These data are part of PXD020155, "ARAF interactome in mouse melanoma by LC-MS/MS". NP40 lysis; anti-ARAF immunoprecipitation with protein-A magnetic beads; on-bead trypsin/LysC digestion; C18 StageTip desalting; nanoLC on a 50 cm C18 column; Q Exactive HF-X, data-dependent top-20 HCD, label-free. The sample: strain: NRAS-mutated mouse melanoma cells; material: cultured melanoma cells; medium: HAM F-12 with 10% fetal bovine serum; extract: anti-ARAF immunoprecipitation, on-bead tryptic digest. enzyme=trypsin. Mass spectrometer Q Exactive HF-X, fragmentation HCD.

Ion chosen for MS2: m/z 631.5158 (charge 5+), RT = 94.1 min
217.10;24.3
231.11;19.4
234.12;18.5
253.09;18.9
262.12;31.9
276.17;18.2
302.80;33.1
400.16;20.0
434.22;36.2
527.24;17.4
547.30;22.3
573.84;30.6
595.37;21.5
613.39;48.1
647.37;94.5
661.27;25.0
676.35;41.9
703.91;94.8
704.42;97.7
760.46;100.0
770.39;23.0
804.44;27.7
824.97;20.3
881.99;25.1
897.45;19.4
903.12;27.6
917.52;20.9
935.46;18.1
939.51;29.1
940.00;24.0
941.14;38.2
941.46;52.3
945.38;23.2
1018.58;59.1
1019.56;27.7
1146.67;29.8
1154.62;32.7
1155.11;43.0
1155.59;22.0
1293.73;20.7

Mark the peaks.
434.22 y4 | 547.30 y5 +I | 676.35 y6 +E | 804.44 y7 +K | 917.52 y8 +L | 1018.58 y9 +T | 1146.67 y10 +K | 573.84 y10++ | 1293.73 y11 +F | 647.37 y11++ | 703.91 y12++ +I | 760.46 y13++ +L | 824.97 y14++ +E | 881.99 y15++ +N | 939.51 y16++ +D | 1154.62 y20++ | 903.12 y23+++ +FDH | 941.14 b24+++ | 234.12 int. FN-CO | 253.09 int. DH | 262.12 int. FN | 276.17 int. FK | 400.16 int. FDH | 704.42 y12++ isotope

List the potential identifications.
GQFNFDHPDAFDNELIFKTLKEITEGK (confidence 99%)

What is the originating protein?
Uridine-cytidine kinase 2 (Uck2, Q99PM9), residues 79 to 105.

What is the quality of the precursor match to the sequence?
The mass error is -0.9 ppm, as the calculated m/z is 631.5164.

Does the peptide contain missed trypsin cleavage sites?
Yes, 2: after K18 and K21.